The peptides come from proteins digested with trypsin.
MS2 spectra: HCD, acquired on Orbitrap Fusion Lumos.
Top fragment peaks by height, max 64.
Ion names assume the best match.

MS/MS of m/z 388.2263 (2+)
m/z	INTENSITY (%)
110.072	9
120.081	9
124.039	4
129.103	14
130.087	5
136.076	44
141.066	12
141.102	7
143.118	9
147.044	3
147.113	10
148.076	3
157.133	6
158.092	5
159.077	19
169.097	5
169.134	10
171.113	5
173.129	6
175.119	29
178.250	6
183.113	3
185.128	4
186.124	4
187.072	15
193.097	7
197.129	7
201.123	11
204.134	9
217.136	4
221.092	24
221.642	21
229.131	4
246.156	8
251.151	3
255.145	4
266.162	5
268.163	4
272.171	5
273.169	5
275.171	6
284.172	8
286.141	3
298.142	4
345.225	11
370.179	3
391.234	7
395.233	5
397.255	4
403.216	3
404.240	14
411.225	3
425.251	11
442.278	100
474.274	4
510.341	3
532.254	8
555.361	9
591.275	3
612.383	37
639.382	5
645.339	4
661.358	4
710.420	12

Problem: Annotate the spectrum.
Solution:
- 175.119: y1
- 246.156: y2
- 345.225: y3
- 442.278: y4
- 221.642: y4++
- 555.361: y5
- 612.383: y6
- 221.092: b2
- 158.092: y1-NH3
- 229.131: y2-NH3
- 425.251: y4-NH3
- 193.097: a2
- 143.118: internal-GL-CO
- 169.134: internal-PV-CO
- 171.113: internal-GL
- 197.129: internal-PV
- 268.163: internal-GLP
- 136.076: Imm-Y

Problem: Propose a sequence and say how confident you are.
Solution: {"YGLPVAR": 0.99}
Looks chimeric with: GEVAPAELLHK [z=3] - y1 147.113, b2 187.072, y2 284.172, b3 286.141, y3 397.255, y4 510.341, y5 639.382, y6 710.420